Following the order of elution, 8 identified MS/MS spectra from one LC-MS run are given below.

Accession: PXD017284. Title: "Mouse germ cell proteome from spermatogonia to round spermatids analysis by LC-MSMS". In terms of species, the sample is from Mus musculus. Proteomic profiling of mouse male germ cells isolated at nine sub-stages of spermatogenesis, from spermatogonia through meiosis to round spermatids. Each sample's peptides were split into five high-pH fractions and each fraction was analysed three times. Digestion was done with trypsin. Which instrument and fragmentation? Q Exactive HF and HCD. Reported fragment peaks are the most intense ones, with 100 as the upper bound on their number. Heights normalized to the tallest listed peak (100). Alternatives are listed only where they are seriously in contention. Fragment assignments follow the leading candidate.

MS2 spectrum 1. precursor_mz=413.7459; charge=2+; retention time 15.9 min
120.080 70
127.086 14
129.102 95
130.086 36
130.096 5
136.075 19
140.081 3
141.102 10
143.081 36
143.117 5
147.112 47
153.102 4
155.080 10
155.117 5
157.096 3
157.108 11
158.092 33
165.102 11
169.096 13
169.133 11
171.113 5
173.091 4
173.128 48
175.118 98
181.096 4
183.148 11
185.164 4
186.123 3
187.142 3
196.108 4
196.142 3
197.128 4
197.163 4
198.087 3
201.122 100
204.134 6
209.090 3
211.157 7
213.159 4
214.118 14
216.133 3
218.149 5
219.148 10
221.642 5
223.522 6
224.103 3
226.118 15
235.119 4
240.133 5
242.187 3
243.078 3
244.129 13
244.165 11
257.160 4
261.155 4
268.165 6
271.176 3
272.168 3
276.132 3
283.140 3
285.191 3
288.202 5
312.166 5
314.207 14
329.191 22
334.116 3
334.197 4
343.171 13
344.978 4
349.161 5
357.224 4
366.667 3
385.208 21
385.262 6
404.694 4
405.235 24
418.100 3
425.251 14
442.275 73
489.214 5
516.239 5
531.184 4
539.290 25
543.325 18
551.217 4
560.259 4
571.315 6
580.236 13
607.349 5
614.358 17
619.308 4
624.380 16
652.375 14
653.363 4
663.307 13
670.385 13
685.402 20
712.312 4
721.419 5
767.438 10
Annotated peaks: 157.11 [y(1)-H2O], 158.09 [y(1)-NH3], 175.12 [y(1)], 221.64 [y(4)++], 268.17 [int PGL], 271.18 [y(2)-NH3], 288.20 [y(2)], 357.22 [a(3)], 405.24 [parent-NH3++], 425.25 [y(4)-NH3], 442.28 [y(4)], 539.29 [b(5)], 571.32 [y(5)], 624.38 [a(6)], 652.38 [b(6)], 653.36 [y(6)-NH3], 670.39 [y(6)]
Best hit: RVEPGLR 0.95

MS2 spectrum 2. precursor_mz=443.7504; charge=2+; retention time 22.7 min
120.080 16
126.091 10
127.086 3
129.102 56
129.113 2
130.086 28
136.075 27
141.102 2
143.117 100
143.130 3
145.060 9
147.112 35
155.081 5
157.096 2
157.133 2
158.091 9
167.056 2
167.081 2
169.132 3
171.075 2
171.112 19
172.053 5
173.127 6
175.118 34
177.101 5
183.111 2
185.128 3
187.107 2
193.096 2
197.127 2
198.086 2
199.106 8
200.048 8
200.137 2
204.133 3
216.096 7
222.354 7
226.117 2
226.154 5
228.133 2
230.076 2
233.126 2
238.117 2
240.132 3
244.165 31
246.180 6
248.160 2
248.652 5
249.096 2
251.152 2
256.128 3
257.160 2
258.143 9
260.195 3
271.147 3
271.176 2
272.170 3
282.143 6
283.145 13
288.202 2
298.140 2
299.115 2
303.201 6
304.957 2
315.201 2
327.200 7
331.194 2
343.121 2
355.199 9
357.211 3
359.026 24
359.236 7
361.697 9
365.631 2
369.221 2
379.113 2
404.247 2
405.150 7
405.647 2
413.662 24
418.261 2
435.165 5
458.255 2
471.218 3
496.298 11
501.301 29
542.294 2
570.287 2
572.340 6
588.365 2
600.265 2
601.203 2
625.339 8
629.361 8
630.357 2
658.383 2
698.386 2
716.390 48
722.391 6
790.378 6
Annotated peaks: 129.10 [y(1)-H2O], 130.09 [y(1)-NH3], 143.12 [a(2)], 147.11 [y(1)], 171.11 [b(2)], 198.09 [int SGA-H2O], 216.10 [int SGA], 226.12 [int GAP], 238.12 [int PTG-H2O], 240.13 [b(3)-H2O], 246.18 [y(2)], 251.15 [y(5)++], 256.13 [int PTG], 258.14 [b(3)], 303.20 [y(3)], 404.25 [y(4)], 501.30 [y(5)], 572.34 [y(6)], 629.36 [y(7)], 698.39 [y(8)-H2O], 716.39 [y(8)]
Best hit: GISGAPTGVK 0.99

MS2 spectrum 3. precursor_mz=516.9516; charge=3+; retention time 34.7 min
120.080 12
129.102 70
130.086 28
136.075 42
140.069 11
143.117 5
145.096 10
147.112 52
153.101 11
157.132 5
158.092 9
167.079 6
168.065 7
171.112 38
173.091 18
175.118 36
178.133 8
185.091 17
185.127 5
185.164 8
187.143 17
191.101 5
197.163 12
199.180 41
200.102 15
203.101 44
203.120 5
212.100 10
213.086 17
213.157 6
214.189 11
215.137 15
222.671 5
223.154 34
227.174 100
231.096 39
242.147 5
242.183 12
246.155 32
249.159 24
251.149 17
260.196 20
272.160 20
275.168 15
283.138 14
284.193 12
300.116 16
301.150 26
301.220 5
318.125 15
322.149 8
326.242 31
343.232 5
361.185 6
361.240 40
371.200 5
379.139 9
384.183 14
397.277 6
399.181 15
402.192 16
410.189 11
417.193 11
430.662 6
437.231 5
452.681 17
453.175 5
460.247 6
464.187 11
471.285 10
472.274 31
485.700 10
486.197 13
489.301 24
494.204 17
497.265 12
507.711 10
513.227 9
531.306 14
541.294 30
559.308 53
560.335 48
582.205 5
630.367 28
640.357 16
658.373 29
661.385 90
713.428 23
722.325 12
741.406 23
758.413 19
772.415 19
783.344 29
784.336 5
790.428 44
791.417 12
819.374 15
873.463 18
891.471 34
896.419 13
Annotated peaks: 129.10 [y(1)-H2O], 130.09 [y(1)-NH3], 147.11 [y(1)], 214.19 [a(2)], 242.18 [b(2)], 260.20 [y(2)], 272.16 [y(5)-NH3++], 283.14 [int TAQ-H2O], 300.12 [int TES-H2O], 301.15 [int TAQ], 318.13 [int TES], 343.23 [b(3)], 361.24 [y(3)], 417.19 [int TESV], 437.23 [y(8)-H2O++], 471.29 [y(4)-H2O], 472.27 [b(4)], 489.30 [y(4)], 541.29 [b(5)-H2O], 559.31 [b(5)], 560.34 [y(5)], 640.36 [b(6)-H2O], 658.37 [b(6)], 661.39 [y(6)], 741.41 [b(7)-H2O], 772.42 [y(7)-H2O], 790.43 [y(7)], 873.46 [y(8)-H2O], 891.47 [y(8)]
Best hit: KITESVTETAQTIK 0.99

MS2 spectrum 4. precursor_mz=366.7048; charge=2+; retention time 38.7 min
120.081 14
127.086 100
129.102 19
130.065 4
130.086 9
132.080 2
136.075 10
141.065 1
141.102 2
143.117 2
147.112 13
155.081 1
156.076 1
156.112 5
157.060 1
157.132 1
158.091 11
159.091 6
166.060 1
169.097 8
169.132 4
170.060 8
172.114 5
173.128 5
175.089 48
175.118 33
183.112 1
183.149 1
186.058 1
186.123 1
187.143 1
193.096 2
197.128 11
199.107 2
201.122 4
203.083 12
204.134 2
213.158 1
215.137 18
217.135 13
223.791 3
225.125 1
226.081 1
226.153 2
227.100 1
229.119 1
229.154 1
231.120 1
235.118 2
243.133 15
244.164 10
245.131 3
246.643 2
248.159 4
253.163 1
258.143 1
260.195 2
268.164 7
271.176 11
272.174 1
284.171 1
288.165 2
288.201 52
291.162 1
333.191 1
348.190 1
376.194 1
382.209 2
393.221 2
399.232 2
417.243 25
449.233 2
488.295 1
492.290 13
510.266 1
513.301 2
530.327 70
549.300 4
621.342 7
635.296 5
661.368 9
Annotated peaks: 129.10 [y(1)-H2O], 130.09 [y(1)-NH3], 147.11 [y(1)], 175.09 [a(2)], 201.12 [y(2)-NH3], 203.08 [b(2)], 271.18 [y(3)-H2O], 399.23 [y(4)-H2O], 417.24 [y(4)], 513.30 [y(5)-NH3], 530.33 [y(5)], 661.37 [y(6)]
Best hit: AMLQAAK 0.90

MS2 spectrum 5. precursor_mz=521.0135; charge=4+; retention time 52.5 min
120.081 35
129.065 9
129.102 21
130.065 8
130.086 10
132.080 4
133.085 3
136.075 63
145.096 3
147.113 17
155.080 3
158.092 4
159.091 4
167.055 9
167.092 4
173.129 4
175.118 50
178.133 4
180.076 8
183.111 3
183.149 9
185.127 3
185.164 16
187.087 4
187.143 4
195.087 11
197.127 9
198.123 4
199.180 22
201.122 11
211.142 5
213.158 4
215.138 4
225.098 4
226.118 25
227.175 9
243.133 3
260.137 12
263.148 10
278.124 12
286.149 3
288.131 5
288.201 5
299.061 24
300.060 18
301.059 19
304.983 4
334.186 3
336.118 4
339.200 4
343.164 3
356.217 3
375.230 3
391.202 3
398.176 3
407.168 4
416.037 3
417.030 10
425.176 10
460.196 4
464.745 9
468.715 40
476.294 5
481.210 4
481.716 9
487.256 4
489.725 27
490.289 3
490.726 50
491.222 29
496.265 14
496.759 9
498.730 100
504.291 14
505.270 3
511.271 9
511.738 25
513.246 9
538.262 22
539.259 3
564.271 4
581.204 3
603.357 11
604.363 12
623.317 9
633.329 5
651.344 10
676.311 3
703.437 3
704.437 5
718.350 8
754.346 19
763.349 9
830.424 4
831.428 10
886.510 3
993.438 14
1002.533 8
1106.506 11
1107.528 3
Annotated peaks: 136.08 [imm(Y)], 158.09 [y(1)-NH3], 167.09 [a(2)], 175.12 [y(1)], 195.09 [b(2)], 278.12 [b(3)-H2O], 339.20 [int PQL], 356.22 [int EII], 407.17 [b(4)-H2O], 425.18 [b(4)], 513.25 [y(4)], 538.26 [b(5)], 633.33 [b(6)-H2O], 651.34 [b(6)], 676.31 [y(5)], 763.35 [y(6)], 993.44 [y(8)], 1106.51 [y(9)]
Best hit: GHTEIIVPQLTESYNSHR 0.99

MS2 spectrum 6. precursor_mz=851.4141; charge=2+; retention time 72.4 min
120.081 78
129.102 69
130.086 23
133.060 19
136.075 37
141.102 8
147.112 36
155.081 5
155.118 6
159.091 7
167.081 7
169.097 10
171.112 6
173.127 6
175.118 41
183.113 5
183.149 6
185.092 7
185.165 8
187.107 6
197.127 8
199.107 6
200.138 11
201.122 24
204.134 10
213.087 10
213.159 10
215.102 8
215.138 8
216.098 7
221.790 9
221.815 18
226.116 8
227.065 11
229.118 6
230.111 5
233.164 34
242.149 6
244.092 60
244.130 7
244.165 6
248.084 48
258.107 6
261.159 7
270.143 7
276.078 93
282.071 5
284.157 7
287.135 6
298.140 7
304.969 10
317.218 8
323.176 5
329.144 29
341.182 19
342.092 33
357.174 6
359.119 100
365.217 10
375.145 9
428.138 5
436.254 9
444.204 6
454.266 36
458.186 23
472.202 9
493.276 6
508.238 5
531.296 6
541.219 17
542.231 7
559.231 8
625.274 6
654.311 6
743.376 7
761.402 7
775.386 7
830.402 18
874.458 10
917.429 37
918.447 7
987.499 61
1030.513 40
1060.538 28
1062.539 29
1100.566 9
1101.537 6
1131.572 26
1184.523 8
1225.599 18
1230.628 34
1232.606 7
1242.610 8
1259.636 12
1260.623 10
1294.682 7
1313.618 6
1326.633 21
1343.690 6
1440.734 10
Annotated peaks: 120.08 [imm(F)], 129.10 [y(1)-H2O], 130.09 [y(1)-NH3], 136.08 [imm(Y)], 147.11 [y(1)], 200.14 [y(2)-H2O], 201.12 [y(2)-NH3], 216.10 [a(2)], 227.07 [b(2)-NH3], 244.09 [b(2)], 342.09 [b(3)-NH3], 357.17 [int QDI], 359.12 [b(3)], 365.22 [y(3)], 444.20 [a(4)], 472.20 [b(4)], 493.28 [y(4)], 541.22 [b(5)-H2O], 559.23 [b(5)], 654.31 [b(6)-H2O], 743.38 [y(6)], 830.40 [y(7)], 917.43 [y(8)], 1030.51 [y(9)], 1230.63 [y(11)], 1440.73 [y(13)-H2O]
Best hit: DQDISILSSSYQFAK 0.99
Likely co-fragmented peptide: VDNIQAGELTEGIWR [z=2] - 175.12 [y(1)], 215.10 [b(2)], 329.14 [b(3)], 1060.54 [y(9)], 1131.57 [y(10)], 1259.64 [y(11)]

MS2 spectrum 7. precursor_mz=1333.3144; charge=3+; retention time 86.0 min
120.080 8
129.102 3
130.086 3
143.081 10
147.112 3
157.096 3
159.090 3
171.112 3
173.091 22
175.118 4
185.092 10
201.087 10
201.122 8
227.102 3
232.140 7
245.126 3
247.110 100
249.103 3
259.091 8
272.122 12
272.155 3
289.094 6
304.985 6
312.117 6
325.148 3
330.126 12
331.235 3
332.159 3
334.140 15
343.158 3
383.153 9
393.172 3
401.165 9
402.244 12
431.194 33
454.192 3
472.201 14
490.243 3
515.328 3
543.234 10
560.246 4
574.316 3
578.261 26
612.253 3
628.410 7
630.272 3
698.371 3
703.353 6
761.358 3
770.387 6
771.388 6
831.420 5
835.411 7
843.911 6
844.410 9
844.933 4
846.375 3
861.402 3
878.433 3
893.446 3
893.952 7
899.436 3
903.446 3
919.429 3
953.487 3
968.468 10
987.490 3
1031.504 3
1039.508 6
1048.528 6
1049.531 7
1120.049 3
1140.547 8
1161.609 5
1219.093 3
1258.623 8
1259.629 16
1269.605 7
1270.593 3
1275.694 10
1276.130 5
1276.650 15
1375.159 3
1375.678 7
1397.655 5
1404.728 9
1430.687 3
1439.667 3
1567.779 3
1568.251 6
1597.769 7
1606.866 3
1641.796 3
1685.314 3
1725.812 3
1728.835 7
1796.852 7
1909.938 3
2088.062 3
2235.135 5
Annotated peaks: 120.08 [imm(F)], 129.10 [y(1)-H2O], 130.09 [y(1)-NH3], 143.08 [b(2)], 147.11 [y(1)], 272.12 [b(3)], 312.12 [int AEE-H2O], 330.13 [int AEE], 331.24 [y(3)], 383.15 [b(4)-H2O], 393.17 [int ASSF], 401.17 [b(4)], 454.19 [b(5)-H2O], 472.20 [b(5)], 543.23 [b(6)], 574.32 [y(5)], 612.25 [b(7)-H2O], 630.27 [b(7)], 703.35 [y(6)], 831.42 [y(7)], 846.38 [b(9)-H2O], 968.47 [y(8)], 1039.51 [y(9)], 1140.55 [y(10)], 1219.09 [y(22)++], 1269.61 [y(11)], 1375.16 [y(25)++], 1397.66 [y(12)], 1430.69 [y(26)-NH3++], 1567.78 [y(29)++], 1597.77 [y(14)], 1725.81 [y(15)], 1796.85 [y(16)], 1909.94 [y(17)]
Best hit: AAEEAASSFSGLQAQLAQAEQLAQSLQETAHQEQDALK 0.99

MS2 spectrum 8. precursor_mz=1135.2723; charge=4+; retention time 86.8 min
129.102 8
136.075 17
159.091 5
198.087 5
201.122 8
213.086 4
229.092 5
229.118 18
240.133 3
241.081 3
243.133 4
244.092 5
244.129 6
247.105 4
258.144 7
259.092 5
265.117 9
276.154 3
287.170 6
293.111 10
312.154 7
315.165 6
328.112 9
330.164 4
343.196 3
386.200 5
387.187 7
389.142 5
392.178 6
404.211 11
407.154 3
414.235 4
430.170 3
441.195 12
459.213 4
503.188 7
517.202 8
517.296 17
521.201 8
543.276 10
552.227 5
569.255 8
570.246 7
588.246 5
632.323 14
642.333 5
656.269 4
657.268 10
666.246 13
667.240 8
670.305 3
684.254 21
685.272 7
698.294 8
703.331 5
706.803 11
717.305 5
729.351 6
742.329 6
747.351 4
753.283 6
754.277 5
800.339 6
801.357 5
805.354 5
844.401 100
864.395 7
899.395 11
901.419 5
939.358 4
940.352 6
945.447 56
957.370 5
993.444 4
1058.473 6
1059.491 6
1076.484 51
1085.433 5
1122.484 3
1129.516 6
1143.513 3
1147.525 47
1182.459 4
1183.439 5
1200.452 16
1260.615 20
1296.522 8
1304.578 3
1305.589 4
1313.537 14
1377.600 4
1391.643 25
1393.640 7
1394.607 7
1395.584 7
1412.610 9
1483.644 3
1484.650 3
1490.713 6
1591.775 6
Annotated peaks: 129.10 [y(1)-H2O], 136.08 [imm(Y)], 159.09 [imm(W)], 201.12 [int TV], 213.09 [int PD], 229.09 [int NN], 229.12 [int DL], 241.08 [int EE-H2O], 243.13 [int LE], 244.09 [int QD], 244.13 [int SGV], 258.14 [y(2)-H2O], 259.09 [int EE], 265.12 [a(2)], 276.15 [y(2)], 293.11 [b(2)], 312.15 [int IDT-H2O], 315.17 [int VASG], 328.11 [int PDD], 330.16 [int IDT], 343.20 [int SGVV], 386.20 [y(3)-H2O], 387.19 [y(3)-NH3], 389.14 [b(3)-H2O], 392.18 [int VEY], 404.21 [y(3)], 407.15 [b(3)], 430.17 [int WQD], 441.20 [int PDDL], 503.19 [b(4)-H2O], 517.20 [int SWQD], 517.30 [y(4)], 521.20 [b(4)], 569.26 [int PDDLQ], 632.32 [y(5)], 656.27 [a(5)], 666.25 [b(5)-H2O], 667.24 [b(5)-NH3], 684.25 [b(5)], 698.29 [int PDDLQE], 747.35 [y(6)], 753.28 [b(6)-H2O], 844.40 [y(7)], 939.36 [b(7)-H2O], 940.35 [b(7)-NH3], 945.45 [y(8)], 957.37 [b(7)], 1058.47 [y(9)-H2O], 1076.48 [y(9)], 1085.43 [b(8)], 1129.52 [y(10)-H2O], 1147.53 [y(10)], 1182.46 [b(9)-H2O], 1183.44 [b(9)-NH3], 1200.45 [b(9)], 1260.62 [y(11)], 1296.52 [b(10)-NH3], 1313.54 [b(10)], 1391.64 [y(12)], 1394.61 [b(11)-H2O], 1395.58 [b(11)-NH3], 1412.61 [b(11)], 1483.64 [b(12)], 1484.65 [b(12) isotope], 1490.71 [y(13)], 1591.78 [y(14)]
Best hit: EYNNYSWQDLVASGVVEYIDTLEEETVMLAMTPDDLQEK 0.99